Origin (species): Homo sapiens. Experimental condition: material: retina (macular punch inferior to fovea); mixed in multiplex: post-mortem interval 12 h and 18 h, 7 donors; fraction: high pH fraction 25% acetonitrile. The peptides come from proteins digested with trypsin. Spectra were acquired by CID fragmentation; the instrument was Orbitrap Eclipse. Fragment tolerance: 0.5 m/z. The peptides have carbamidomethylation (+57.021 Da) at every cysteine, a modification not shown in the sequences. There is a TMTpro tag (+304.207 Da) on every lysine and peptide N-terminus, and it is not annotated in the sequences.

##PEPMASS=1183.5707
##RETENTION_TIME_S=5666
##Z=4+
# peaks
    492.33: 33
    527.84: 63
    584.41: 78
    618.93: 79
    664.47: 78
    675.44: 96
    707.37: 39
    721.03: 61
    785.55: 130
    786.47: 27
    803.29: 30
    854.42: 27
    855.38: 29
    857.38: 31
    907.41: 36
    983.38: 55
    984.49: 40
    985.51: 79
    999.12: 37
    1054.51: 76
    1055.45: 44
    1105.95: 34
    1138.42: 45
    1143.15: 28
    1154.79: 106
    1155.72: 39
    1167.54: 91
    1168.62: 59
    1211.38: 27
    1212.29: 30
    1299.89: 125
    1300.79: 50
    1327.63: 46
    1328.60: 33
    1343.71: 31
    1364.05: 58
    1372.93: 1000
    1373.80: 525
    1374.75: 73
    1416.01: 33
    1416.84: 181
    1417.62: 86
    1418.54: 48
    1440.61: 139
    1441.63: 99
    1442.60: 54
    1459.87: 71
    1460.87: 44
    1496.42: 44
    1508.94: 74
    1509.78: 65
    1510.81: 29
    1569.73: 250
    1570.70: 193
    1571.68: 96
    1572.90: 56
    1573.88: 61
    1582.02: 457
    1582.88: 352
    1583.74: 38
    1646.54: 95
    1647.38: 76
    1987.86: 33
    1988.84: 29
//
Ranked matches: {"ADDTFEALCIEPFSSPPELPDVM[Oxidation]KPQDSGSSANEQAVQ": "very likely"}
Mods: oxidation on M23; Theoretical neutral mass: 4730.2501 Da; Mass error: +0.8 ppm; Share of listed intensity explained: 51%; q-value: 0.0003; From protein: Elongin-B (ELOB, Q15370); Protein's organism: Homo sapiens
Matched peaks: 1372.93: y_23²⁺, 1582.02: y_27²⁺, 1569.73: b_11, 1570.70: b_11 13C, 1440.61: b_10, 785.55: b_11²⁺, 1154.79: y_19²⁺, 1646.54: y_28²⁺, 1167.54: b_8, 1417.62: y_14, 1054.51: b_7, 1459.87: y_25²⁺, 1168.62: b_8 13C, 983.38: b_6, 1418.54: y_14 13C, 1327.63: b_9, 1055.45: b_7 13C, 984.49: b_6 13C, 707.37: b_4, 999.12: y_16²⁺, 1328.60: b_9 13C, 1987.86: b_15, 1988.84: b_15 13C, 1211.38: y_20²⁺, 854.42: b_5